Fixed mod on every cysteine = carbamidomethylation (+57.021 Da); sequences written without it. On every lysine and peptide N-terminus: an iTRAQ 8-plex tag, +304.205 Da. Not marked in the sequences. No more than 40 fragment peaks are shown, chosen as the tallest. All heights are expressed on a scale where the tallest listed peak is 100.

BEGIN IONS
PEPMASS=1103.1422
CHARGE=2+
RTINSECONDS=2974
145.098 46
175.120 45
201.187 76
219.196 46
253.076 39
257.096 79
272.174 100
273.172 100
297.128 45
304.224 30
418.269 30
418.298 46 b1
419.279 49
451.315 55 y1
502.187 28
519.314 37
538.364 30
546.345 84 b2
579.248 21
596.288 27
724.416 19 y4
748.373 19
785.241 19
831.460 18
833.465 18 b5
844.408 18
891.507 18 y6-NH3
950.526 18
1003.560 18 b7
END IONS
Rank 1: IQEGTLGFFIASDAK (90%)
Chemical formula: C87[13C]14H161N23[15N]2O29
Share of listed intensity explained: 22%
Bond coverage: 6 of 14
From protein: Calcium-activated potassium channel subunit alpha-1 (Kcnma1, Q62976)
Protein positions: 659-673
Taxon: Rattus norvegicus
Precursor neutral mass: 2204.270 Da
Stretches of unproven order: E3-T5, L6-G7, F8-A11, S12-A14

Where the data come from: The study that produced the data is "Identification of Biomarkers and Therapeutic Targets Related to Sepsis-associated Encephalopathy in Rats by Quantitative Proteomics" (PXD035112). The specimen is from Rattus norvegicus. Recorded for this sample: strain: Sprague-Dawley; material: whole brain tissue; time: 24 h after surgery; mixed groups: cecal ligation and puncture sepsis and sham surgery. Enzyme: trypsin. Spectrometer: TripleTOF 5600.